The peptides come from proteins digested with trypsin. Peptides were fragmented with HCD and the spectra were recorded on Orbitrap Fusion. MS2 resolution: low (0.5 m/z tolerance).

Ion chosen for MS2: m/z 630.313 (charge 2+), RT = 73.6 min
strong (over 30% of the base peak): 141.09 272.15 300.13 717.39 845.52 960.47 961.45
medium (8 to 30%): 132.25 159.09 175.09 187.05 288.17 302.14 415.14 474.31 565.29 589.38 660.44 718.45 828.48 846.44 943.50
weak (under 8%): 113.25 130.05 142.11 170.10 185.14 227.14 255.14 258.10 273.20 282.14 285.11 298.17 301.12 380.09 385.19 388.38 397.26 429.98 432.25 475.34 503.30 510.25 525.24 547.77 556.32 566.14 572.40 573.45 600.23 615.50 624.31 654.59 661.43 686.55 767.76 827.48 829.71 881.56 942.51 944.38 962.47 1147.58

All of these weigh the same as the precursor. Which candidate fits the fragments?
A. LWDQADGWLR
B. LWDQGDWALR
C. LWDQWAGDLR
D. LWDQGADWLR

D = LWDQGADWLR.

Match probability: 0.99
Identified fragments: 175.09: y1 +R, 288.17: y2 +L, 474.31: y3 +W, 589.38: y4 +D, 660.44: y5 +A, 717.39: y6 +G, 845.52: y7 +Q, 960.47: y8 +D, 300.13: b2 +LW, 415.14: b3 +D, 600.23: b5 +QG, 827.48: y7-H2O, 828.48: y7-NH3, 942.51: y8-H2O, 943.50: y8-NH3, 282.14: b2-H2O, 397.26: b3-H2O, 525.24: b4-H2O, 272.15: a2, 159.09: imm W, 475.34: y3 isotope, 661.43: y5 isotope, 718.45: y6 isotope, 846.44: y7 isotope, 944.38: y8-NH3 isotope, 961.45: y8 isotope